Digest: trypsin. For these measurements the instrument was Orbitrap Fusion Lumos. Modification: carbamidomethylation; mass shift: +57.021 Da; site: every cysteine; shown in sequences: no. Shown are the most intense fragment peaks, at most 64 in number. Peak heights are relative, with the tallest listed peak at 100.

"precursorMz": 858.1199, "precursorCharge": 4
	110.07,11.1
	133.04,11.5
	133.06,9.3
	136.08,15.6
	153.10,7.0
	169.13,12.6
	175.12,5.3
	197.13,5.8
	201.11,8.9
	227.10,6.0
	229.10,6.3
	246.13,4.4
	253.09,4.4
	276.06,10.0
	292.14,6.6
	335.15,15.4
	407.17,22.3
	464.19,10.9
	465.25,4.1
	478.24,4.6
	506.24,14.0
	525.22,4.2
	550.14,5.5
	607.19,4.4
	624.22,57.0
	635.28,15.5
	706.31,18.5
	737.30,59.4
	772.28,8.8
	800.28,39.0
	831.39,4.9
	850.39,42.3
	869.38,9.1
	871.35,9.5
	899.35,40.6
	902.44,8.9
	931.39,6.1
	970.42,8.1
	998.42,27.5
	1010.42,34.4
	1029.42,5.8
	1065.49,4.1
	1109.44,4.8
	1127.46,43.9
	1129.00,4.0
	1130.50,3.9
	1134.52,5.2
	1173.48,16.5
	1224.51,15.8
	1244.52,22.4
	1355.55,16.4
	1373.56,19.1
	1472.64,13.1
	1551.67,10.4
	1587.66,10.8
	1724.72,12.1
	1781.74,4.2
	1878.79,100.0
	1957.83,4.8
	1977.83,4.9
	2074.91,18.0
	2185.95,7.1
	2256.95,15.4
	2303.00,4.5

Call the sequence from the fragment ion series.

A neutral mass of 3428.450 Da follows from the precursor at m/z 858.1199 with charge 4+.

Stepping through the y ions from the C-terminus, beginning from water plus a proton (19.018):
y1 175.12: +156.10 = R
y2 335.15: +160.03 = C(+57.02)
y3 464.19: +129.04 = E
y4 624.22: +160.03 = C(+57.02)
y5 737.30: +113.08 = L/I
y6 850.39: +113.09 = L/I
y7 1010.42: +160.03 = C(+57.02)
y8 1173.48: +163.06 = Y
y9 1244.52: +71.04 = A
y10 1373.56: +129.04 = E
y11 1472.64: +99.08 = V
y12 1587.66: +115.02 = D
y13 1724.72: +137.06 = H
y14 1781.74: +57.02 = G
y15 1878.79: +97.05 = P
y17 2074.91: +196.12 = maybe P + V; order not shown
y19 2303.00: +228.09 = maybe M + P, or N + N; order not shown
Step from the final y ion to the whole peptide (MH+): 1126.46 = an unread stretch

b ladder as read from the N-terminus, with a proton (1.007) as the base:
b2 276.06: +275.05 = maybe C(+57.02) + D; order not shown
b4 550.14: +274.08 = maybe C(+57.02) + N; order not shown
b6 800.28: +250.14 = maybe H + L/I; order not shown
b7 899.35: +99.07 = V
b8 998.42: +99.07 = V
b9 1127.46: +129.04 = E
b10 1224.51: +97.05 = P
b11 1355.55: +131.04 = M
b13 1551.67: +196.12 = maybe P + V; order not shown
b(n) 1957.83: +406.16 = an unread stretch
b(n) 2185.95: +228.12 = maybe D + L/I, or E + V; order not shown

Result: {275.05}{274.08}{250.14}VVEPM{196.12}PGHDVEAYCLLCECR, incomplete where a mass is shown. Leu and Ile weigh the same, so both are written L.

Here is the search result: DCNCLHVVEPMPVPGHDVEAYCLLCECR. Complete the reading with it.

- DC[Carbamidomethyl]: calculated 275.058, observed 275.05
- NC[Carbamidomethyl]: calculated 274.074, observed 274.08
- LH: calculated 250.143, observed 250.14
- PV: calculated 196.121, observed 196.12
The whole peptide comes to 3428.454 Da, against 3428.450 measured.

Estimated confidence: near certain
Fragment assignments: 110.07 = Imm-H | 133.04 = Imm-C(cam) | 136.08 = Imm-Y | 169.13 = PV-28 internal | 175.12 = y1 | 197.13 = PV internal | 201.11 = PM-28 internal | 227.10 = EP internal | 229.10 = PM internal | 253.09 = HD internal | 276.06 = b2 | 292.14 = PGH internal | 335.15 = y2 | 407.17 = PGHD internal | 464.19 = y3 | 506.24 = PGHDV internal | 525.22 = NCLH internal | 550.14 = b4 | 624.22 = y4 | 635.28 = PGHDVE internal | 737.30 = y5 | 772.28 = a6 | 800.28 = b6 | 850.39 = y6 | 871.35 = a7 | 899.35 = b7 | 931.39 = y15-17^2+ | 970.42 = b17-18^2+ | 998.42 = b8 | 1010.42 = y7 | 1109.44 = b9-18 | 1127.46 = b9 | 1173.48 = y8 | 1224.51 = b10 | 1244.52 = y9 | 1355.55 = b11 | 1373.56 = y10 | 1472.64 = y11 | 1551.67 = b13 | 1587.66 = y12 | 1724.72 = y13 | 1781.74 = y14 | 1878.79 = y15 | 1957.83 = b17 | 2074.91 = y17 | 2185.95 = b19 | 2303.00 = y19